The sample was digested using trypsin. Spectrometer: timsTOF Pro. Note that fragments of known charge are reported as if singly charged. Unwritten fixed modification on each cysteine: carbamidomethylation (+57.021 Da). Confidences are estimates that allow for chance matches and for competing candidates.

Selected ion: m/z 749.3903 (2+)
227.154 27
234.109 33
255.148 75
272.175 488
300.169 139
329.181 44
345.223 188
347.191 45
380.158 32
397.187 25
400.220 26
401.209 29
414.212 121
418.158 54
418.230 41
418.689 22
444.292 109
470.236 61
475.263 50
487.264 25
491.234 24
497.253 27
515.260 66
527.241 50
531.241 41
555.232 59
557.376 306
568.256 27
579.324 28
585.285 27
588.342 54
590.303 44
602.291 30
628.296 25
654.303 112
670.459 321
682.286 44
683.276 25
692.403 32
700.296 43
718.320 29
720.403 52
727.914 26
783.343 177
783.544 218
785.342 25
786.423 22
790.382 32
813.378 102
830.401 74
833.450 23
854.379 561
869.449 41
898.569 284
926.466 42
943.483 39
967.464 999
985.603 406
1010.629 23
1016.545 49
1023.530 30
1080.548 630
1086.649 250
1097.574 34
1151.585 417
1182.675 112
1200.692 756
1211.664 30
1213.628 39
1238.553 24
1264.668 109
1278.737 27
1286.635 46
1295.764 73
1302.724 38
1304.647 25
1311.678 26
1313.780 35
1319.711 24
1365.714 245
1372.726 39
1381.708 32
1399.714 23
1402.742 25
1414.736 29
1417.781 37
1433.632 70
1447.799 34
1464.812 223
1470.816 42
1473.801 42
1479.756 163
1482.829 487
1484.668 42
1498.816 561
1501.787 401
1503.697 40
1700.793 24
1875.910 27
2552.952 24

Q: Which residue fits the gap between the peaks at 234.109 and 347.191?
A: The interval measures 113.082 and matches leucine or isoleucine (L/I), residue mass 113.084.

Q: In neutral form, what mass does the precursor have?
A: (m/z − 1.00728) × 2 = 1496.766 Da.

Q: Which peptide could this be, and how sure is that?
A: {"HM[Oxidation]GNVVEALIALTN": "98%"}

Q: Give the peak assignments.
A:
234.109,y_2
329.181,y_3-H2O
347.191,y_3
400.220,y_4-H2O
418.230,y_4
418.689,b_8-H2O^2
491.234,b_5-CH4SO
527.241,a_5
555.232,b_5
590.303,b_6-CH4SO
654.303,b_6
783.343,b_7
790.382,b_8-CH4SO
854.379,b_8
967.464,b_9
1016.545,b_10-CH4SO
1080.548,b_10
1151.585,b_11
1264.668,b_12
1365.714,b_13